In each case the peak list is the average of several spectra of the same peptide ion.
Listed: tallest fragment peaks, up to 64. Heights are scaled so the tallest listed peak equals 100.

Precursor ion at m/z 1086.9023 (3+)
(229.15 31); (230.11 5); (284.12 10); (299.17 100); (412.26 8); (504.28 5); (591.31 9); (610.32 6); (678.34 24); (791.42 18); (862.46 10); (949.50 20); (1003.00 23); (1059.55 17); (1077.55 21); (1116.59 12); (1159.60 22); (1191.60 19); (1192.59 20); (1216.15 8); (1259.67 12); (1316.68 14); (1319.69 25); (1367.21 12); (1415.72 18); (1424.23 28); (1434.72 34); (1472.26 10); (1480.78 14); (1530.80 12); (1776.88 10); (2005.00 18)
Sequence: AQVINTNSLSLITQNNIN[Deamidated]KNQSALSSSIER (confidence 0.75); AQVINTNSLSLITQNN[Deamidated]INKNQSALSSSIER (confidence 0.10); AQVINTNSLSLITQN[Deamidated]NINKNQSALSSSIER (confidence 0.10); AQVINTNSLSLITQNNINKN[Deamidated]QSALSSSIER (confidence 0.05)
Protein match: Flagellin (fliC, P04949); Organism: Escherichia coli
Peak identities, taking the likeliest candidate: internal TQ (230.11) | b3 (299.17) | b4 (412.26) | y4 (504.28) | y5 (591.31) | b6-NH3 (610.32) | y6 (678.34) | y7 (791.42) | y8 (862.46) | y9 (949.50) | y18++ (1003.00) | y19++ (1059.55) | y10 (1077.55) | y21++ (1159.60) | y11 (1191.60) | y11 M+1 (1192.59) | y22++ (1216.15) | y23++ (1259.67) | y24++ (1316.68) | y12 (1319.69) | y25++ (1367.21) | y26-NH3++ (1415.72) | y26++ (1424.23) | y13 (1434.72) | y27-NH3++ (1472.26) | y27++ (1480.78) | y18 (2005.00)

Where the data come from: Sample organism: Escherichia coli. Fragmented by HCD.